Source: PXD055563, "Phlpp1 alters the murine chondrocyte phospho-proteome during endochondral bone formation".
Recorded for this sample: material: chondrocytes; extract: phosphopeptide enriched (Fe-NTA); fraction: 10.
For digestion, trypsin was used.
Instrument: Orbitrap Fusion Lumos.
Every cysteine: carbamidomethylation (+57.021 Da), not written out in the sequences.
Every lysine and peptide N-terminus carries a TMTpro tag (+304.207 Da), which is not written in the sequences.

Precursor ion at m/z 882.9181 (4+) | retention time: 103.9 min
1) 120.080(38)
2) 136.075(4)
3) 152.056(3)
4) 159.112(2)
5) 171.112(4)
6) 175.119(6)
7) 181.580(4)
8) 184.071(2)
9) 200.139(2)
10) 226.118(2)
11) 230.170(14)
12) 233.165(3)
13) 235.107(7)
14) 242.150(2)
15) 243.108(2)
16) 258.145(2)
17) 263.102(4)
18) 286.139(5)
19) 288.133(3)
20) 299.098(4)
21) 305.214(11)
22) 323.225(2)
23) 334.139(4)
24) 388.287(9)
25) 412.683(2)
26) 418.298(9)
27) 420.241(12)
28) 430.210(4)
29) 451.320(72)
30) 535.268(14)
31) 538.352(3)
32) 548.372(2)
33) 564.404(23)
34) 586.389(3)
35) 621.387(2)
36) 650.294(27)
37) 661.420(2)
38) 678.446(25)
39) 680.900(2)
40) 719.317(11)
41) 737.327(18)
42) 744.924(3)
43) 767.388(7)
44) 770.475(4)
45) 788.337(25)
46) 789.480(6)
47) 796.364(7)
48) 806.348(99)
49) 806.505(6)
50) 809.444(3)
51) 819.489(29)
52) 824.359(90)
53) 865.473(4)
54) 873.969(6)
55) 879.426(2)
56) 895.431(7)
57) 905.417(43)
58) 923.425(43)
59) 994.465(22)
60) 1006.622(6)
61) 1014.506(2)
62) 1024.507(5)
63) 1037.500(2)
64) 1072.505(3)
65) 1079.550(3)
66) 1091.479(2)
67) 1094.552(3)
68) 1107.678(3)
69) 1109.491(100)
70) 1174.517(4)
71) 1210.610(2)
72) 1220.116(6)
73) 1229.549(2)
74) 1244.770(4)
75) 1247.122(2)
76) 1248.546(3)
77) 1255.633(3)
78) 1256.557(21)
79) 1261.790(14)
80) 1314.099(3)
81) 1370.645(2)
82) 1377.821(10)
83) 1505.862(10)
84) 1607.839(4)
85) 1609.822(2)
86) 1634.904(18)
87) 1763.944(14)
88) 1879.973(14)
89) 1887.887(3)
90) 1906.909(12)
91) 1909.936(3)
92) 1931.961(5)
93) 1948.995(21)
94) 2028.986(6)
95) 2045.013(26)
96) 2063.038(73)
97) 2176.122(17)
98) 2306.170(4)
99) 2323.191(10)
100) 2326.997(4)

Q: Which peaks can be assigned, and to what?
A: 451.320 (y1); 564.404 (y2); 678.446 (y3); 806.505 (y4); 1006.622 (y6); 1261.790 (y8); 1505.862 (y10); 1634.904 (y11); 1763.944 (y12); 420.241 (b1); 535.268 (b2); 650.294 (b3); 737.327 (b4); 824.359 (b5); 923.425 (b6); 994.465 (b7); 1109.491 (b8); 1256.557 (b9); 661.420 (y3-NH3); 789.480 (y4-NH3); 1244.770 (y8-NH3); 744.924 (y10-NH3++); 809.444 (y11-NH3++); 873.969 (y12-NH3++); 719.317 (b4-H2O); 806.348 (b5-H2O); 905.417 (b6-H2O); 1091.479 (b8-H2O); 796.364 (a5); 895.431 (a6); 171.112 (int VA); 235.107 (int DF-CO); 242.150 (int LQ); 243.108 (int QN); 258.145 (int SVA); 263.102 (int DF); 286.139 (int VAD); 334.139 (int ADF); 120.080 (immonium F); 305.214 (tag ion)

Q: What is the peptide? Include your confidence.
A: DDDSSVADFLNS(ph)DEEEDRVSLQNLK (high, 99%)

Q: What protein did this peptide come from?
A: Zinc finger HIT domain-containing protein 3 (Znhit3, Q9CQK1), residues 65 to 89.

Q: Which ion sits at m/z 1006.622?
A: The peak at m/z 1006.622 is assigned to y6, which represents the last 6 residues (SLQNLK), charge 1+.